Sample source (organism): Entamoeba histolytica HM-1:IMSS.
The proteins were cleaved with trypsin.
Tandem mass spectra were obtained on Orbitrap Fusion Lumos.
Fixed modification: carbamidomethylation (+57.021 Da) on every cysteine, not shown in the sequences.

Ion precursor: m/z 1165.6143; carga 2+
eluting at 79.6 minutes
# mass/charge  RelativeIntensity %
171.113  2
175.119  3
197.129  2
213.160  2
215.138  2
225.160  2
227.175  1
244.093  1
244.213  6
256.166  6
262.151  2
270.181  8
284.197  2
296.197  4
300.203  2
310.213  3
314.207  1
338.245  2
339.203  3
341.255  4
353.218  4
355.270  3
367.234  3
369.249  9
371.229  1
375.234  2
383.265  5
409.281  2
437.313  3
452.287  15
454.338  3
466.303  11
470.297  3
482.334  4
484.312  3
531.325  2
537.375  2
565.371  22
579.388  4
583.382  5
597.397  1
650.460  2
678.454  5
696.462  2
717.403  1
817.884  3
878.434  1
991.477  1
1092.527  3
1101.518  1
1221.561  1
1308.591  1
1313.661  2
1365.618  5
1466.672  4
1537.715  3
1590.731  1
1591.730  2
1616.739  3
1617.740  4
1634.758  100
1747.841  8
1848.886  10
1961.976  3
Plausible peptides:
- IGVVLTIPATGSETNCWGVISR, probability 0.99
Calculated mass: 2329.2100 Da | Precursor mass error: +1.7 ppm | Intensity explained: 73% | Bond coverage: 18 of 21 | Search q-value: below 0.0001 | Order not shown by the fragments: I1-G2, N15-C16, G18-V19
Interpreted peaks: y15 1634.76, b6-H2O 565.37, y17 1848.89, b4 369.25, b3 270.18, y16 1747.84, int(GVV) 256.17, y12 1365.62, b7-H2O 678.45, b6 583.38, y15-NH3 1617.74, int(VLT-H2O) 296.20, a4 341.26, y13 1466.67, b5 482.33, y9 1092.53, y15²⁺ 817.88, y18 1961.98, a5 454.34, y1 175.12, y14 1537.72, y15-H2O 1616.74, y2 262.15, int(LT-H2O) 197.13, y5 531.33, int(LT) 215.14, y3 375.23, b7 696.46, int(VL) 213.16, b2 171.11, int(VLT) 314.21, y11 1308.59, y10 1221.56, y8 991.48, y6 717.40